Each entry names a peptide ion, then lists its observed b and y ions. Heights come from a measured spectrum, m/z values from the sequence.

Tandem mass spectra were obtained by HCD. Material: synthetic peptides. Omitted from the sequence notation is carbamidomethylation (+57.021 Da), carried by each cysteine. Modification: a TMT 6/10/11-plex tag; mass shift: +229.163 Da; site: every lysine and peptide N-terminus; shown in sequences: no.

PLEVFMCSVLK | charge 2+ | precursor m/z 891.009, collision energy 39
> 327.22:3 b1
> 376.28:84 y1
> 440.31:31 b2
> 489.36:44 y2
> 569.35:100 b3
> 588.43:12 y3
> 668.42:53 b4
> 675.46:17 y4
> 815.49:38 b5
> 835.49:19 y5
> 946.53:18 b6
> 966.53:18 y6
> 1106.56:13 b7
> 1113.60:21 y7
> 1193.59:14 b8
> 1212.67:12 y8
> 1292.66:8 b9
> 1341.71:7 y9
> 1405.74:8 b10

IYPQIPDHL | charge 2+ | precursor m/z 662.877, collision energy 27
> 269.16:41 y2
> 343.25:13 b1
> 384.19:4 y3
> 481.24:100 y4
> 506.32:21 b2
> 594.32:5 y5
> 597.33:53 b8²⁺
> 603.37:1 b3
> 731.43:29 b4
> 819.44:6 y7
> 844.51:91 b5
> 982.50:4 y8
> 1056.59:21 b7

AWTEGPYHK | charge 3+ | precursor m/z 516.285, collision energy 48
> 257.17:29 y2²⁺
> 301.21:55 b1
> 338.70:2 y3²⁺
> 376.28:100 y1
> 415.74:1 y5²⁺
> 487.29:34 b2
> 513.33:38 y2
> 588.33:28 b3
> 676.40:7 y3
> 717.38:19 b4
> 774.40:24 b5
> 830.47:2 y5
> 871.45:1 b6

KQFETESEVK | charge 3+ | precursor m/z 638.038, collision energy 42
> 294.22:29 b1²⁺
> 358.25:56 b2²⁺
> 376.28:100 y1
> 431.78:28 b3²⁺
> 475.34:56 y2
> 496.30:60 b4²⁺
> 546.83:23 b5²⁺
> 587.43:18 b1
> 604.39:14 y3
> 611.35:36 b6²⁺
> 654.86:23 b7²⁺
> 691.42:31 y4
> 715.49:8 b2
> 719.38:24 b8²⁺
> 768.92:3 b9²⁺
> 820.46:11 y5
> 862.56:4 b3
> 921.51:14 y6
> 991.60:7 b4
> 1050.55:5 y7
> 1092.65:2 b5
> 1197.62:4 y8
> 1221.69:2 b6
> 1308.72:3 b7
> 1325.68:3 y9
> 1437.76:1 b8

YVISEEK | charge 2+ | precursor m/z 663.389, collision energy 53
> 376.28:15 y1
> 393.23:100 b1
> 492.30:30 b2
> 505.32:6 y2
> 605.39:5 b3
> 634.36:2 y3
> 692.42:2 b4
> 721.39:4 y4
> 834.48:1 y5

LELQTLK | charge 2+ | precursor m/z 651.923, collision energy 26
> 343.25:84 b1
> 376.28:94 y1
> 472.30:100 b2
> 489.36:37 y2
> 585.38:61 b3
> 590.41:66 y3
> 713.44:66 b4
> 718.47:76 y4
> 814.49:29 b5
> 831.55:77 y5
> 927.57:32 b6
> 960.59:75 y6

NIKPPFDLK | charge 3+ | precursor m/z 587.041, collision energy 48
> 344.21:100 b1
> 376.28:32 y1
> 407.78:23 b3²⁺
> 424.76:3 y5²⁺
> 456.31:12 b4²⁺
> 457.30:33 b2
> 473.28:4 y6²⁺
> 489.36:49 y2
> 604.39:13 y3
> 635.88:7 b7²⁺
> 651.91:1 y7²⁺
> 751.46:7 y4
> 814.56:2 b3
> 848.51:15 y5
> 945.56:23 y6